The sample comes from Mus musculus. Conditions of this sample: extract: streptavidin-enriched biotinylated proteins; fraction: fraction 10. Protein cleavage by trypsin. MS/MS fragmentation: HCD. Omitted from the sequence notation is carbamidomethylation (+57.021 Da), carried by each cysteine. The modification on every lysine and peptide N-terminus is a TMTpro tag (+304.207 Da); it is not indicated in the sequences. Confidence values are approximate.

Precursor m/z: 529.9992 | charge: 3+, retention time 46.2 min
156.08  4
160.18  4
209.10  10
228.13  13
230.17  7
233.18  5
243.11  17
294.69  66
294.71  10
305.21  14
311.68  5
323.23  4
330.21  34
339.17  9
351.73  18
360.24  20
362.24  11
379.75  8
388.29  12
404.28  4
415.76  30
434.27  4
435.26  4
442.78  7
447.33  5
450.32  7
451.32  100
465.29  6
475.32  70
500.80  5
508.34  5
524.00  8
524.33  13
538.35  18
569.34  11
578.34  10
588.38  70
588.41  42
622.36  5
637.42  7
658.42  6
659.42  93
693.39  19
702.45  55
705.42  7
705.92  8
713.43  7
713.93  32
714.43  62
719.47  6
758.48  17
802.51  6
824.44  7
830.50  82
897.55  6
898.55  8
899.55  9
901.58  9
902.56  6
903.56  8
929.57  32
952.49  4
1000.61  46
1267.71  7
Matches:
1. GILNQVAHK - 0.99
Mods: only the fixed ones | Precursor error: +0.3 ppm | Bond coverage: 8 of 8 | Species: Mus musculus | Stretches of unproven order: none
Peak labels: 209.10 [int. AH], 228.13 [int. LN], 243.11 [int. NQ], 294.69 [y2 2+], 305.21 [whole tag], 330.21 [y3 2+], 362.24 [b1], 379.75 [y4 2+], 435.26 [y5-NH3 2+], 447.33 [a2], 451.32 [y1], 475.32 [b2], 500.80 [y6 2+], 524.00 [prec-H2O 3+], 524.33 [prec-NH3 3+], 569.34 [b8 2+], 588.38 [y2], 588.41 [b3], 659.42 [y3], 702.45 [b4], 758.48 [y4], 802.51 [a5], 830.50 [b5], 901.58 [a6], 929.57 [b6], 1000.61 [b7]